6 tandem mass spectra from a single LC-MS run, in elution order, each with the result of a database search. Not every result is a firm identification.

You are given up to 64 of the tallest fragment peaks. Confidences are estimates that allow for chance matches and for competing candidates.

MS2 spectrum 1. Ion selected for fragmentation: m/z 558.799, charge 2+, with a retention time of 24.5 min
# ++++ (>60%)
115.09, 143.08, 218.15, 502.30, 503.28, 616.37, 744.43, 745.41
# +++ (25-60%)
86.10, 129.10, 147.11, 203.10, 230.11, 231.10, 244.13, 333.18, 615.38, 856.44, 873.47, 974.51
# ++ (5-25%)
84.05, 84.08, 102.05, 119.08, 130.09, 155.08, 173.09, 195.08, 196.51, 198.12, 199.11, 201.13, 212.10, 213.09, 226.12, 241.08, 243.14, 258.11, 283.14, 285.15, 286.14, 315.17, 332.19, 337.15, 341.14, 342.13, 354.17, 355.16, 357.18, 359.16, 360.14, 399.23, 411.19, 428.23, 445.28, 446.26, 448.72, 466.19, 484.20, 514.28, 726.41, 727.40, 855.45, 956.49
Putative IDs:
  AATQELGLN[+0.9840]AK, 85%
  AATQ[+0.9840]ELGLNAK, 5%
Modifications: deamidation on N9
Explained peaks under the best match: 84.05 = imm E-H2O | 84.08 = imm K-NH3 | 86.10 = imm L/I | 102.05 = imm E | 115.09 = a2 | 129.10 = y1-H2O | 130.09 = y1-NH3 | 143.08 = b2 | 147.11 = y1 | 155.08 = int. AT-H2O | 173.09 = int. AT | 212.10 = int. TQ-H2O | 218.15 = y2 | 226.12 = b3-H2O | 230.11 = int. TQ | 244.13 = b3 | 258.11 = int. QE | 286.14 = int. GLN[+0.9840] | 315.17 = y3-H2O | 333.18 = y3 | 341.14 = int. TQE-H2O | 355.16 = b4-NH3 | 357.18 = int. GLN[+0.9840]A | 359.16 = int. TQE | 399.23 = int. LGLN[+0.9840] | 428.23 = y8-H2O++ | 446.26 = y4 | 484.20 = b5-NH3 | 503.28 = y5 | 514.28 = y10-H2O++ | 616.37 = y6 | 727.40 = y7-H2O | 745.41 = y7 | 855.45 = y8-H2O | 856.44 = y8-NH3 | 873.47 = y8 | 956.49 = y9-H2O | 974.51 = y9

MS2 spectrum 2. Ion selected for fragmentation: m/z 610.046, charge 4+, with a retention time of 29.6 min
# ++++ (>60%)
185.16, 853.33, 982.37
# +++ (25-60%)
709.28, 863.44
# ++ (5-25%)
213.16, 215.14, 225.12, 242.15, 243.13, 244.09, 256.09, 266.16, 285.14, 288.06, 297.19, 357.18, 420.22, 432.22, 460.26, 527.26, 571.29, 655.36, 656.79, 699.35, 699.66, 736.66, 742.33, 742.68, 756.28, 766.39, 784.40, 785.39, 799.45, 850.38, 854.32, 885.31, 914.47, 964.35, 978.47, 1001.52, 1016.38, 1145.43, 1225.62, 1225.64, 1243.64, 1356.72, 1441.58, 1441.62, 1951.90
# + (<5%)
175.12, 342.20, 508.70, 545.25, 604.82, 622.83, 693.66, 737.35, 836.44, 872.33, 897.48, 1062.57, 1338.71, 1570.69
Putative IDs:
  VIELFHKEPAKYPGC[+305.0682]SGTR, 85%
Modifications: glutathionylation on C15
Explained peaks: 175.12 = y1 | 185.16 = a2 | 213.16 = b2 | 297.19 = int. PAK | 342.20 = b3 | 420.22 = y4 | 460.26 = int. PAKY | 527.26 = int. ELFH | 742.33 = y17+++ | 982.37 = y7 | 1145.43 = y8 | 1441.62 = y11

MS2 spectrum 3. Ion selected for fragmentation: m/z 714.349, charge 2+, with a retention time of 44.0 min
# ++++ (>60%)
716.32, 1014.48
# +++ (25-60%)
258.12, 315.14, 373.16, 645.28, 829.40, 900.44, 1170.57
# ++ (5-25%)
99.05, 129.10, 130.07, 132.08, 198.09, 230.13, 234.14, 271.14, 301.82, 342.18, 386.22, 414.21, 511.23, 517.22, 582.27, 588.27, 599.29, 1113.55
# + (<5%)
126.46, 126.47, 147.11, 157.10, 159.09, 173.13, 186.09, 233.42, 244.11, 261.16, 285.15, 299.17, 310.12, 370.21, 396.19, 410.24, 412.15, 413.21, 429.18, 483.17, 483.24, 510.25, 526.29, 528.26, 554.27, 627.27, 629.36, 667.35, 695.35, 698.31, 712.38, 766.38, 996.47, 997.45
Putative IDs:
  AWGVNAIAGAD[-18.0106]GESK, 80%
  AWGVNAIAGADGE[-18.0106]SK, 10%
Explained peaks under the best match: 129.10 = y1-H2O | 147.11 = y1 | 157.10 = int. GV | 159.09 = imm W | 186.09 = int. NA | 230.13 = a2 | 234.14 = y2 | 244.11 = int. WG | 258.12 = b2 | 271.14 = int. GVN | 285.15 = int. VNA | 299.17 = int. NAI | 315.14 = b3 | 342.18 = int. GVNA | 370.21 = int. NAIA | 386.22 = a4 | 414.21 = b4 | 510.25 = b5-H2O | 511.23 = b5-NH3 | 517.22 = y5 | 528.26 = b5 | 582.27 = b6-NH3 | 588.27 = y6 | 599.29 = b6 | 627.27 = y7-H2O | 645.28 = y7 | 695.35 = b7-NH3 | 698.31 = y8-H2O | 712.38 = b7 | 716.32 = y8 | 766.38 = b8-NH3 | 829.40 = y9 | 900.44 = y10 | 996.47 = y11-H2O | 997.45 = y11-NH3 | 1014.48 = y11 | 1113.55 = y12 | 1170.57 = y13

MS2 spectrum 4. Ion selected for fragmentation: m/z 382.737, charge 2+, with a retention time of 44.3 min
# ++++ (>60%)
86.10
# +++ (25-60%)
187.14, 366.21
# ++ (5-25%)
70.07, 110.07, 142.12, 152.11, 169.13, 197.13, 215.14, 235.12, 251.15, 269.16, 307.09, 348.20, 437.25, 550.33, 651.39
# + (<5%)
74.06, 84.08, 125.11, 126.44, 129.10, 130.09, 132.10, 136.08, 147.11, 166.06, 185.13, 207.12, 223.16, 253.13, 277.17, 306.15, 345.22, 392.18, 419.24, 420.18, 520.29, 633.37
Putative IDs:
  LTIAPHL, 99%
Modifications: none
Cleavage: one end was not made by the enzyme
Explained peaks: 70.07 = imm P | 74.06 = imm T | 86.10 = imm L/I | 110.07 = imm H | 132.10 = y1 | 185.13 = int. IA | 187.14 = a2 | 197.13 = b2-H2O | 207.12 = int. PH-CO | 215.14 = b2 | 235.12 = int. PH | 251.15 = y2-H2O | 269.16 = y2 | 306.15 = int. APH | 348.20 = y3-H2O | 366.21 = y3 | 419.24 = y4-H2O | 437.25 = y4 | 550.33 = y5 | 633.37 = b6 | 651.39 = y6

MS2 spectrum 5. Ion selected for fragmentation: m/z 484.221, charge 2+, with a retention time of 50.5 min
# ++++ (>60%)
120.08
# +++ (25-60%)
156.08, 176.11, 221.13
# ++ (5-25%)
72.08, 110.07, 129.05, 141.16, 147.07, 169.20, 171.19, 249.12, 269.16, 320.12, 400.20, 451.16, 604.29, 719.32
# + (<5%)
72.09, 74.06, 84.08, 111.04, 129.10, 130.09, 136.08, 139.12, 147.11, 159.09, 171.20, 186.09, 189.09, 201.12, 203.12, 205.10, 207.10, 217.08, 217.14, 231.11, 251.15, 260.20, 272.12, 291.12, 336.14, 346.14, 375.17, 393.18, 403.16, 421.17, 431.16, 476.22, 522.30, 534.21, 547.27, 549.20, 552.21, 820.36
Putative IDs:
  FTDGFMIH, 99%
Modifications: none
Cleavage: one end was not made by the enzyme
Explained peaks: 74.06 = imm T | 110.07 = imm H | 120.08 = imm F | 156.08 = y1 | 189.09 = int. TD-CO | 205.10 = int. GF | 217.08 = int. TD | 221.13 = a2 | 231.11 = b2-H2O | 249.12 = b2 | 251.15 = y2-H2O | 269.16 = y2 | 320.12 = int. DGF | 336.14 = int. GFM | 346.14 = b3-H2O | 393.18 = a4 | 400.20 = y3 | 403.16 = b4-H2O | 421.17 = b4 | 451.16 = int. DGFM | 547.27 = y4 | 604.29 = y5 | 719.32 = y6 | 820.36 = y7

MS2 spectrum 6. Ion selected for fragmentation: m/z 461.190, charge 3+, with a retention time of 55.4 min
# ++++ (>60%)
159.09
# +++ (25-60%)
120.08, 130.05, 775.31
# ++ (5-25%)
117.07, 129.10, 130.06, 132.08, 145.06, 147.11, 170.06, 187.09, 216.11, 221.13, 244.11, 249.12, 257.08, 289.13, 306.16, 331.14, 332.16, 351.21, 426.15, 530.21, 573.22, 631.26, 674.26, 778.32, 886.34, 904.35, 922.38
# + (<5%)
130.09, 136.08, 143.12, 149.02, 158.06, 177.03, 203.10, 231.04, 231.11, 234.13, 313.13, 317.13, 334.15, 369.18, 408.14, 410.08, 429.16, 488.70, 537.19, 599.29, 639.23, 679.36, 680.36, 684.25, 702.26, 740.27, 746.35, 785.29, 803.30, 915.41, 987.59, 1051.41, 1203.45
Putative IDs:
  SGWFTTFC[+305.0682]K, 75%
Explained peaks: 117.07 = a2 | 120.08 = imm F | 129.10 = y1-H2O | 130.09 = y1-NH3 | 145.06 = b2 | 147.11 = y1 | 159.09 = imm W | 313.13 = b3-H2O | 331.14 = b3 | 684.25 = y3-H2O | 702.26 = y3 | 785.29 = y4-H2O | 803.30 = y4 | 886.34 = y5-H2O | 904.35 = y5

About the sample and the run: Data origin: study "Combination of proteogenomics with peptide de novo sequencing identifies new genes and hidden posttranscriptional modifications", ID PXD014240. Source species: Sordaria macrospora. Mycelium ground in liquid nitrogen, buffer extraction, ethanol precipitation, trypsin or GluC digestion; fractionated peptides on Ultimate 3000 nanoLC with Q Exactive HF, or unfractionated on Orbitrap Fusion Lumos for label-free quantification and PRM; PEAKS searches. Recorded for this sample: strain: R19027 (wild type); genotype: wild type; genome: PRJNA391581; material: mycelium; time: 7 days; medium: BMM liquid medium; method: trypsin digestion, pH 8. Proteolysis: trypsin.